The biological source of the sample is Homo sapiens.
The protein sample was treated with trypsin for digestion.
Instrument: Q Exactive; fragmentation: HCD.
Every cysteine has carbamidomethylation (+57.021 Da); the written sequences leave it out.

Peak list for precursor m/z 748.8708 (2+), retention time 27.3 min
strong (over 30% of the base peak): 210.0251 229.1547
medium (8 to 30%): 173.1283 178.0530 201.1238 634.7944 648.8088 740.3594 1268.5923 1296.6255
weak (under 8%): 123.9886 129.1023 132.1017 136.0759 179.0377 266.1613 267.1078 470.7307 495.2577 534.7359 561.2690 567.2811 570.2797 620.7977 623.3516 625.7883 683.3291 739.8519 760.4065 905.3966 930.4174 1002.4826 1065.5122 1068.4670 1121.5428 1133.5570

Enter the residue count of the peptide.
Its length is 12 residues.

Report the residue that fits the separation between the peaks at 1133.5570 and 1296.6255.
Observed 163.0685, residue mass 163.0633, matched to tyrosine (Y).

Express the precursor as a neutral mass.
Evaluating 2 × (m/z − 1.00728) gives 1495.727 Da.

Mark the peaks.
132.1017 y(1) +L, 229.1547 y(2) +P, 495.2577 y(4) +HE, 623.3516 y(5) +K, 760.4065 y(6) +H, 1133.5570 y(9) +CNV, 567.2811 y(9)^2+, 1296.6255 y(10) +Y, 648.8088 y(10)^2+, 201.1238 b(2) +TV, 1002.4826 b(8), 570.2797 b(9)^2+ +H, 1268.5923 b(10) +E, 634.7944 b(10)^2+, 683.3291 b(11)^2+ +P, 1121.5428 b(9)-H2O, 561.2690 b(9)-H2O^2+, 625.7883 b(10)-H2O^2+, 173.1283 a(2), 739.8519 precursor-H2O^2+, 740.3594 precursor-NH3^2+, 266.1613 internal-HK, 267.1078 internal-HE, 136.0759 imm. Y

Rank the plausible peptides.
- TVYCNVHKHEPL (confidence 99%)